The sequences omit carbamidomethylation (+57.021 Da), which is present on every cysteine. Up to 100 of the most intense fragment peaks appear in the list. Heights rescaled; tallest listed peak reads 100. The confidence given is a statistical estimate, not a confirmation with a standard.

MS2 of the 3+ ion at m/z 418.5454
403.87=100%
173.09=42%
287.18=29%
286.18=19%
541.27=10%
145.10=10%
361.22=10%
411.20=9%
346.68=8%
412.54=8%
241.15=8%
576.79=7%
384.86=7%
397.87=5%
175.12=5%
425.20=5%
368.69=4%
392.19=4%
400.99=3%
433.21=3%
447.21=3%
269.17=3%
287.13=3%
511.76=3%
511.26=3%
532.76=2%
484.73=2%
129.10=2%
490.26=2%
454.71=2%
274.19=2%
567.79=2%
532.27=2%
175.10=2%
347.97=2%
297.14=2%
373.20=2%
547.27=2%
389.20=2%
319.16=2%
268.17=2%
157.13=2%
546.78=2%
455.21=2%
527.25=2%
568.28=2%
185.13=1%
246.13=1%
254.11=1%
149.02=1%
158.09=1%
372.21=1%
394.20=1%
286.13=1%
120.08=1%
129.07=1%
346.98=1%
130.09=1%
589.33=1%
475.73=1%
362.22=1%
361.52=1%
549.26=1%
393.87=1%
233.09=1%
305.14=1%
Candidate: unassigned
Neutral mass: 1252.614 Da

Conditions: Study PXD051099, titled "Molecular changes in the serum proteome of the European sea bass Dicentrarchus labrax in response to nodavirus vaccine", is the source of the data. Sample species: Dicentrarchus labrax. Sample conditions: material: blood serum. Proteins were digested with trypsin. Analysis was carried out on Orbitrap Exploris 480.